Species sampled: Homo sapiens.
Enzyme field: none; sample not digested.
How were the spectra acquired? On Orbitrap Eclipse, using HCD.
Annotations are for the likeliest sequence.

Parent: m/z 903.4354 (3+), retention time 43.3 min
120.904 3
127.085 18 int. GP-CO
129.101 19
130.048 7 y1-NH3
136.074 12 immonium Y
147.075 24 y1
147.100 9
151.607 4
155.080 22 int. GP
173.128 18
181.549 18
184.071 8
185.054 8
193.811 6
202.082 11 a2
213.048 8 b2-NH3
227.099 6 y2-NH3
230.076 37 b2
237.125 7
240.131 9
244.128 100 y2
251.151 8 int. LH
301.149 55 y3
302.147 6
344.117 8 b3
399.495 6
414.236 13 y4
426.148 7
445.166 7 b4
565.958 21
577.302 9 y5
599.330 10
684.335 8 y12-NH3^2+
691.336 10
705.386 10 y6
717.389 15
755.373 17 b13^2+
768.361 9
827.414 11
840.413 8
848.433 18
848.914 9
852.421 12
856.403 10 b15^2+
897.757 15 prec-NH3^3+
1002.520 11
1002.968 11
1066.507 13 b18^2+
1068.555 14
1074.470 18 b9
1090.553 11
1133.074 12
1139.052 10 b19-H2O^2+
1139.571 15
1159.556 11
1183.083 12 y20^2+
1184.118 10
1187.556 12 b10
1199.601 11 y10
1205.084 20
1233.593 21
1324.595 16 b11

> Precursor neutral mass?
First m/z − 1.00728, then × 3: 2707.284 Da.

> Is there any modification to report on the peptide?
Yes. The peptide carries the following: carbamidomethylation on C6.

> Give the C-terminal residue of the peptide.
Glutamine, symbol Q.

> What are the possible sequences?
- NDNTEC(+57.02)LARLHGKTTYEKYLGPQ (near certain, 99%)

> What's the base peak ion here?
The ion y2 gives the peak at m/z 244.128; it corresponds to the last 2 residues (PQ), charge 1+.